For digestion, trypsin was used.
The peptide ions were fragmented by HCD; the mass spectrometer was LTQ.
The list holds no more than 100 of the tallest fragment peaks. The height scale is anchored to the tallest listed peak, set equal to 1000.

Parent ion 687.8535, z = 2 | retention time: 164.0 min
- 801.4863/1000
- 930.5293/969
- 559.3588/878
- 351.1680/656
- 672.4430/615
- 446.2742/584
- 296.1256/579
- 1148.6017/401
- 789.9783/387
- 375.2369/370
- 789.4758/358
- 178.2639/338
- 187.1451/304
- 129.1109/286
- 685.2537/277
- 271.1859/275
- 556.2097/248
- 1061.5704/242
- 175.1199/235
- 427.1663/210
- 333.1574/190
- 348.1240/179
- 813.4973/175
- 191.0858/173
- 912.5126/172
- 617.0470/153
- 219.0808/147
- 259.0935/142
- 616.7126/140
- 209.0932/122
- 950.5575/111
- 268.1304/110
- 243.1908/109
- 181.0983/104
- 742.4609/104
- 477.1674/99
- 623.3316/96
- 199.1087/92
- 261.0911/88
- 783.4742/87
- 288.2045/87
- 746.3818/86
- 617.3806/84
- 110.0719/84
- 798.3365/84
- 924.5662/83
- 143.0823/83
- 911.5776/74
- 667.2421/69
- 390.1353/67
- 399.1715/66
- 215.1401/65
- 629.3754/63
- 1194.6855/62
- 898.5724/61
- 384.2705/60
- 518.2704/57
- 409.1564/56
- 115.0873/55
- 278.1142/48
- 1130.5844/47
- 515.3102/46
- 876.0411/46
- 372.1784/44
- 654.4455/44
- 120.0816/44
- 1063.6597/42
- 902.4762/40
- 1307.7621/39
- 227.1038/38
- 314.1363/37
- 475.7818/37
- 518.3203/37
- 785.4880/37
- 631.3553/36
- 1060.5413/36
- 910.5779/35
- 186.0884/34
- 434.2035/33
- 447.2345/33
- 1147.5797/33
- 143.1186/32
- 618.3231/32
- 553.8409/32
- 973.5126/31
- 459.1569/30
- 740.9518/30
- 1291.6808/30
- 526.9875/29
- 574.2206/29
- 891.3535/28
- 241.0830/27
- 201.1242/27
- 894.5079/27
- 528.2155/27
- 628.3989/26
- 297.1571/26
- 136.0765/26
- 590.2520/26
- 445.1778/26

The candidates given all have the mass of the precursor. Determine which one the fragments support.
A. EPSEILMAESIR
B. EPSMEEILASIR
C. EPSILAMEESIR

Which one? B, EPSMEEILASIR. b and y ions matched: 8 for A, 15 for B and 8 for C.

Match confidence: 99%
Fragment ions:
y1+	175.1199
y2+	288.2045
y3+	375.2369
y4+	446.2742
y5+	559.3588
y6+	672.4430
y7+	801.4863
y8+	930.5293
y9+	1061.5704
y10+	1148.6017
y11++	623.3316
b2+	227.1038
b3+	314.1363
b4+	445.1778
b5+	574.2206
y7-H2O+	783.4742
y8-H2O+	912.5126
y10-H2O+	1130.5844
b2-H2O+	209.0932
b3-H2O+	296.1256
b4-H2O+	427.1663
b5-H2O+	556.2097
b6-H2O+	685.2537
b7-H2O+	798.3365
a2+	199.1087
SM-CO internal	191.0858
SI internal	201.1242
SM internal	219.0808
EE-H2O internal	241.0830
EE internal	259.0935
ME internal	261.0911
SME internal	348.1240
EEI internal	372.1784
MEE internal	390.1353
SMEE internal	477.1674